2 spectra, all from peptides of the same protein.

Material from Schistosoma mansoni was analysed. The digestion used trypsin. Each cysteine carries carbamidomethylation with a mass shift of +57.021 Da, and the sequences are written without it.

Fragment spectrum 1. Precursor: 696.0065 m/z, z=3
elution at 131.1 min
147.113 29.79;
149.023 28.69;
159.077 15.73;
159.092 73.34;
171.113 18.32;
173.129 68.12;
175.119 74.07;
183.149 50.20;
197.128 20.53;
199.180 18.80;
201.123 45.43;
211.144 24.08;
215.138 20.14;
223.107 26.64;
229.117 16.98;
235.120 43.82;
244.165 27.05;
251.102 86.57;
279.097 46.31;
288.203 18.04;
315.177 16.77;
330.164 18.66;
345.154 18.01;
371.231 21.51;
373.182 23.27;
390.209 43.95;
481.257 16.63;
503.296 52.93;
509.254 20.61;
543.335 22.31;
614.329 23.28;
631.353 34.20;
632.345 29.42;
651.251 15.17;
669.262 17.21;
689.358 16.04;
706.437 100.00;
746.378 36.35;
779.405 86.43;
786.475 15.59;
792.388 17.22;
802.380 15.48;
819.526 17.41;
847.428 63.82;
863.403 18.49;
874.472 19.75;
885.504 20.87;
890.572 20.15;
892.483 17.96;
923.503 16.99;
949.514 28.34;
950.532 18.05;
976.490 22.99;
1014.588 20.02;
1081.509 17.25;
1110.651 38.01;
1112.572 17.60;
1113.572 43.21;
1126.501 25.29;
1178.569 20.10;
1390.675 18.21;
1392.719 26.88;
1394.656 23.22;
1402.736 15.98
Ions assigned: 175.119 y1 +R, 390.209 y3 +SQ, 503.296 y4 +I, 631.353 y5 +Q, 746.378 y6 +D, 847.428 y7 +T, 1394.656 y12, 159.077 b2 +SA, 345.154 b3 +W, 1126.501 b10, 373.182 y3-17, 614.329 y5-17, 330.164 internal SEI, 669.262 internal PHSMSE, 159.092 immonium W
Likeliest peptide: SAWLPHSMSEITDQISQR
Probability correct: 0.99

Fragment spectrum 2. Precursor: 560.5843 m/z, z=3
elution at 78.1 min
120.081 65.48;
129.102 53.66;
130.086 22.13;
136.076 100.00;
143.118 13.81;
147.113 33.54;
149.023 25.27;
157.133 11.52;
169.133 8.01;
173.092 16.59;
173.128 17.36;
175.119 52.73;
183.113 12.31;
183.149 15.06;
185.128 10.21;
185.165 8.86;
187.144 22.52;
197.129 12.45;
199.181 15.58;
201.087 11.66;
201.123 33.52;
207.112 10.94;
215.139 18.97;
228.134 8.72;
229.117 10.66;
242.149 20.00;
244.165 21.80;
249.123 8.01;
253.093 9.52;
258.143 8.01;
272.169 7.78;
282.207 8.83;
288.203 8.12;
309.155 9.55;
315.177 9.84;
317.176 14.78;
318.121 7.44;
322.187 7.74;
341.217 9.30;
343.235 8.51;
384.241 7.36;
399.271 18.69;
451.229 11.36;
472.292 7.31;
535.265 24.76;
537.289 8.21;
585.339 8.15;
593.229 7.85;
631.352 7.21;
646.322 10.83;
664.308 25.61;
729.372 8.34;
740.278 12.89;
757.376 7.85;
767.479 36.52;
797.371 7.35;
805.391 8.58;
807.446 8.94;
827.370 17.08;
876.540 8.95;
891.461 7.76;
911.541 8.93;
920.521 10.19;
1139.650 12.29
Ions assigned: 175.119 y1 +R, 535.265 y4 +SLC, 664.308 y5 +E, 827.370 y6 +Y, 253.093 b2 +HD, 740.278 b6, 318.121 y2-17, 593.229 b5-18, 136.076 immonium Y
Likeliest peptide: HDQETELYESLCR
Probability correct: 0.99

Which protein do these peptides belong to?
procollagen-proline 4-dioxygenase (G4VTC9).

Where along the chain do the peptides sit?
HDQETELYESLCR (329-341), SAWLPHSMSEITDQISQR (427-444).

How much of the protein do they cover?
They cover 5% of the protein, 31 of its 584 residues.